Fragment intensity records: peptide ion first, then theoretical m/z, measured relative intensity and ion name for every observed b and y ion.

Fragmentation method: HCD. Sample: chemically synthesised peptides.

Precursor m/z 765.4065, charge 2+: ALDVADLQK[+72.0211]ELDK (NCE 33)
147.113 9 y1
185.128 39 b2
262.140 11 y2
300.155 100 b3
375.224 13 y3
399.224 11 b4
470.261 5 b5
504.266 19 y4
585.288 5 b6
698.372 2 b7
704.383 29 y5
832.441 19 y6
945.525 30 y7
1060.552 55 y8
1131.589 85 y9
1230.658 17 y10
1345.685 33 y11

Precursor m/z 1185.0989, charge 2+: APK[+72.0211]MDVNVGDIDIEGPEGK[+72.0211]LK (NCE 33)
147.113 23 y1
169.097 20 b2
260.197 22 y2
369.213 100 b3
517.334 35 y4
615.281 15 b5
800.451 50 y7
828.392 17 b7
927.460 24 b8
929.494 26 y8
984.482 23 b9
1042.578 24 y9
1157.605 20 y10
1212.593 20 b11
1270.689 16 y11
1442.737 34 y13
1655.849 12 y15

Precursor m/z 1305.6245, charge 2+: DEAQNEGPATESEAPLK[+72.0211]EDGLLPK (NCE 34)
147.113 13 y1
244.166 100 y2
245.077 70 b2
316.114 23 b3
357.250 24 y3
444.173 8 b4
527.355 33 y5
642.382 19 y6
687.258 10 b6
771.425 17 y7
971.541 12 y8
1181.678 45 y10
1252.715 15 y11
1468.789 13 y13
1866.969 6 y17

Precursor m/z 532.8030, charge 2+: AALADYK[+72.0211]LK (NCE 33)
143.081 24 b2
147.113 41 y1
256.166 25 b3
260.197 23 y2
327.203 2 b4
405.224 1 y6(2+)
460.313 29 y3
461.766 2 y7(2+)
623.376 35 y4
738.403 63 y5
809.440 100 y6
922.524 37 y7
993.562 7 y8

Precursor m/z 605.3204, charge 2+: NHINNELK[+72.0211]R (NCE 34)
175.119 21 y1
252.109 86 b2
365.193 24 b3
375.235 6 y2
479.236 3 b4
488.319 7 y3
548.299 18 y8(2+)
593.279 9 b5
617.362 5 y4
722.322 4 b6
731.405 15 y5
835.406 4 b7
845.448 100 y6
958.532 96 y7

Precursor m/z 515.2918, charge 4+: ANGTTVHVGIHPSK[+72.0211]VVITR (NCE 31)
175.119 100 y1
186.087 11 b2
243.109 1 b3
276.167 6 y2
389.251 12 y3
394.255 2 y6(2+)
437.771 1 y7(2+)
486.298 30 y8(2+)
488.319 14 y4
505.632 10 y13(3+)
538.654 1 y14(3+)
572.337 8 y15(3+)
587.388 4 y5
625.027 7 y17(3+)
636.328 1 b13(2+)
639.880 4 y11(2+)
663.041 2 y18(3+)
689.414 13 y12(2+)
757.944 10 y13(2+)
787.504 4 y6
807.478 4 y14(2+)
858.002 4 y15(2+)
874.536 4 y7
971.588 10 y8
1108.647 1 y9

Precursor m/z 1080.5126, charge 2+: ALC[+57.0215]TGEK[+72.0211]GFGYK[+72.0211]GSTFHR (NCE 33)
175.119 39 y1
185.128 19 b2
312.178 23 y2
459.246 18 y3
560.294 13 y4
647.326 14 y5
664.823 3 y11(2+)
704.347 50 y6
764.881 10 y12(2+)
857.913 3 y14(2+)
904.464 32 y7
1067.527 17 y8
1124.548 77 y9
1271.617 30 y10
1328.638 100 y11
1528.754 39 y12
1657.797 7 y13
1714.818 21 y14
1815.866 11 y15

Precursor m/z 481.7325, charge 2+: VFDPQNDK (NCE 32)
147.113 13 y1
247.144 22 b2
262.140 5 y2
301.151 7 y5(2+)
358.664 1 y6(2+)
362.171 11 b3
376.183 9 y3
432.198 1 y7(2+)
504.241 3 y4
601.294 100 y5
716.321 33 y6
863.389 18 y7